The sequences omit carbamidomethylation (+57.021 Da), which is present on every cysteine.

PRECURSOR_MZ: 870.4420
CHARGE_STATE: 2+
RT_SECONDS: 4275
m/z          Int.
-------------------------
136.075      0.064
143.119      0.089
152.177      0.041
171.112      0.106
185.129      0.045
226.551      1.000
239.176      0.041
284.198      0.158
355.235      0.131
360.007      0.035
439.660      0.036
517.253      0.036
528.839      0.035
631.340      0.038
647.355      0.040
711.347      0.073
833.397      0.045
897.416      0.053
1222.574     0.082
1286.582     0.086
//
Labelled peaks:
143.119 → a2+
171.112 → b2+
284.198 → b3+
355.235 → b4+
647.355 → y6-CH4SO+
711.347 → y6+
897.416 → y8+
1286.582 → y12+
Sequences that fit:
#1 AVLAVNGFAADGNM[+15.9949]FVK	0.90
Formula: C78H122N20O23S
Calculated monoisotopic mass: 1738.8712 Da
Error: -1.0 ppm
Share of listed intensity explained: 33%
Measured neutral mass: 1738.869 Da

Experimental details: The material is from Fomitopsis pinicola. Proteins were cut into peptides with trypsin. Spectra from Orbitrap Exploris 480.